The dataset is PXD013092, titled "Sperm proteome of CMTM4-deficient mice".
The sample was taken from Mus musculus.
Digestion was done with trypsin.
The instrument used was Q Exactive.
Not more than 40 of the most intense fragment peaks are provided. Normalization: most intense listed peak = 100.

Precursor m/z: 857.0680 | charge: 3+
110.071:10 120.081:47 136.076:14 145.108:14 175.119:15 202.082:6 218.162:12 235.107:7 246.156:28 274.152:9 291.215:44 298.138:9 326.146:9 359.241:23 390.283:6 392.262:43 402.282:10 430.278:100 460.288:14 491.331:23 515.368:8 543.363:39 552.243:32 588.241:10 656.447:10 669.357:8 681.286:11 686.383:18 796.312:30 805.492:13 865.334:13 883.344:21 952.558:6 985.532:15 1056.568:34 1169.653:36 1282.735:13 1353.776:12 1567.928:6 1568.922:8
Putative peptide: [+144.1021]-EYDEDSPGGNFDFFSNLVTK[+144.1021] - very high
Chemical formula: C110[13C]6H165N25[15N]2O39
Cleavages seen: 10 of 19
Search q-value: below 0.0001
Protein match: Epimerase family protein SDR39U1 (Sdr39u1, Q5M8N4)
Protein positions: 119-138
Observed mass: 2568.182 Da
Residues the ladder does not order: Y2-D3, P7-F13, S15-L17
Peak labels: 120.081 imm. F, 136.076 imm. Y, 145.108 intact tag, 202.082 internal-SN, 235.107 internal-FS, 246.156 a1, 274.152 b1, 291.215 y1, 326.146 internal-PGGN, 392.262 y2, 491.331 y3, 552.243 b3, 588.241 internal-PGGNFD, 681.286 b4, 796.312 b5, 805.492 y6, 865.334 b6-18, 883.344 b6, 952.558 y7